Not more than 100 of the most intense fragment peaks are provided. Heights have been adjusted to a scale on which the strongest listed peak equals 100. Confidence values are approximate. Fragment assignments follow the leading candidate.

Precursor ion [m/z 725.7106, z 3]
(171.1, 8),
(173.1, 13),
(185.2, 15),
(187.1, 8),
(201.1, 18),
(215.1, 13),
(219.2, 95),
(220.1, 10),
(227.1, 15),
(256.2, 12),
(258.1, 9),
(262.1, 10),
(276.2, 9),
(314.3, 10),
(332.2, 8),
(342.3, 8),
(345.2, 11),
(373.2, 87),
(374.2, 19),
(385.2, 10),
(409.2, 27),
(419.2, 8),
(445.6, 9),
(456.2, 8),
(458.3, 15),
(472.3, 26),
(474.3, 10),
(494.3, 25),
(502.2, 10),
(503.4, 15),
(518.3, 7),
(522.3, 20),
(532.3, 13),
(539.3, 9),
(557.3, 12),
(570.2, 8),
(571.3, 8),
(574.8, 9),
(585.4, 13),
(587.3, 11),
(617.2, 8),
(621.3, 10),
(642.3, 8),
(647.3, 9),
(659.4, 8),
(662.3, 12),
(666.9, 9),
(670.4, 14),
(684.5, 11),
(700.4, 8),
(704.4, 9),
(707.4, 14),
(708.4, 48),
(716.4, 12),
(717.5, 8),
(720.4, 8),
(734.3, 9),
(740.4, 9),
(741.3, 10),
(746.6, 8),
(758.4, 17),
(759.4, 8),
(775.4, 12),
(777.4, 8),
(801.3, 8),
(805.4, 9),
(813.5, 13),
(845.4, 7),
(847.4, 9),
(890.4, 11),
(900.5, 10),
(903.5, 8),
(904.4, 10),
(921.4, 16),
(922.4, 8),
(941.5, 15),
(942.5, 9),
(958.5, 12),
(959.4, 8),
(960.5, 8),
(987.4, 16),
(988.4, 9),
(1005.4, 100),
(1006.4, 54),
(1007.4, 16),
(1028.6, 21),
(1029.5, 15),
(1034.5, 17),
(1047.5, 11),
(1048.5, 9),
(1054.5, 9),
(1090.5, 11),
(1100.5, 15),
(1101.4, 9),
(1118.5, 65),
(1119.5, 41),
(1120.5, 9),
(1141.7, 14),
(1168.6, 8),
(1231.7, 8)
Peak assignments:
373.2 → y3
472.3 → y4
1028.6 → y9
374.2 → y3 isotope
1034.5 → b10
758.4 → b8
921.4 → b9
941.5 → y8
1029.5 → y9 isotope
1141.7 → y10
813.5 → y7
585.4 → y5
684.5 → y6
741.3 → b8-NH3
904.4 → b9-NH3
502.2 → b5
474.3 → a5
258.1 → b3
942.5 → y8 isotope
740.4 → b8-H2O
276.2 → y2
759.4 → b8 isotope
746.6 → b14++
171.1 → b2
187.1 → y3++
571.3 → y10++
922.4 → b9 isotope
700.4 → y12-H2O++
Sequence: VASEDANAYILSQEVLVPEK
Assignment confidence: 0.99
Modified residues: none
Chemical formula: C96H155N23O34
Bond coverage: 14 of 19
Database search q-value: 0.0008
Precursor neutral mass: 2174.110 Da

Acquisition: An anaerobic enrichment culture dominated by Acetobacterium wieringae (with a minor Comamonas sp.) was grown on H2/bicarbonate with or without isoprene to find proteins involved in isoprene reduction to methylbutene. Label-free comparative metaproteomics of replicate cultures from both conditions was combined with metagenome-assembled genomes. Sample details: organism: enrichment culture (Acetobacterium wieringae and Comamonas sp.); material: cells; medium: H2/bicarbonate minimal medium; treatment: no isoprene; time: 10 days. Enzyme: trypsin. Setup: Orbitrap Fusion Lumos, HCD. The fragment scans are low resolution (about ±0.5 m/z).